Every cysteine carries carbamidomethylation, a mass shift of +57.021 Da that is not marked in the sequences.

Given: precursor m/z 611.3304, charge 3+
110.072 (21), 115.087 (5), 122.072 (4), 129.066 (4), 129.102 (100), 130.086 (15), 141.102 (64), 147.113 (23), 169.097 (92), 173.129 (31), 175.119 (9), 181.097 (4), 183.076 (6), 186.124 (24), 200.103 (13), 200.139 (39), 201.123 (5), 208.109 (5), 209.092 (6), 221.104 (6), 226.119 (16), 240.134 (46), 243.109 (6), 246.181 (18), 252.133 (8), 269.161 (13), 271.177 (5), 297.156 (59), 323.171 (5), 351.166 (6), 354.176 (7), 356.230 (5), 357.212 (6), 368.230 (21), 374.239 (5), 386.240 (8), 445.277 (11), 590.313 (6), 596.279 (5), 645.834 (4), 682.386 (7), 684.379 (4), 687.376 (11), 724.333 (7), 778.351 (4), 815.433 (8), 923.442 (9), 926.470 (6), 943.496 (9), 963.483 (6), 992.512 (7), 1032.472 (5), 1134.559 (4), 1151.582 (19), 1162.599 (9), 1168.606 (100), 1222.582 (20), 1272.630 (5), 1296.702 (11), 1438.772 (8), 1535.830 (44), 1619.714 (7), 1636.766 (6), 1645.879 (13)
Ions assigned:
129.102: y1-H2O
130.086: y1-NH3
141.102: a2
147.113: y1
169.097: b2
200.103: int(AQ)
200.139: int(AK)
226.119: int(QP)
240.134: int(PAA)
243.109: int(QN)
246.181: y2
269.161: a3
271.177: int(AAK)
297.156: b3
354.176: int(PQQ)
356.230: y3-H2O
357.212: y3-NH3
368.230: int(PAAK)
374.239: y3
445.277: y4
596.279: int(PQQQN)
684.379: y12²⁺
687.376: y6
724.333: int(PQQQNQ)
815.433: y7
926.470: y8-NH3
943.496: y8
1151.582: y10-NH3
1168.606: y10
1296.702: y11
1438.772: y13
1535.830: y14
ID: PAQPAAKPQQQNQAQVK
Probability correct: 0.99
Next best: nothing close
Chemical formula: C78H130N26O25 | Theoretical neutral mass: 1830.9700 Da | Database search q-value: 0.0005 | Precursor neutral mass: 1830.969 Da | Stretches of unproven order: P1-A2, P8-Q9, N12-Q13

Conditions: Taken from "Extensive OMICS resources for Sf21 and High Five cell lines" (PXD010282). Species listed for the study: Spodoptera frugiperda and Trichoplusia ni. Experimental condition: strain: Sf21; material: cells; extract: tryptic peptides, high pH reversed-phase prefractionated; method: MaxQuant Andromeda peak list, HCD FTMS. Protein cleavage by trypsin. Charge deconvolution was applied to those fragments whose charge was readable.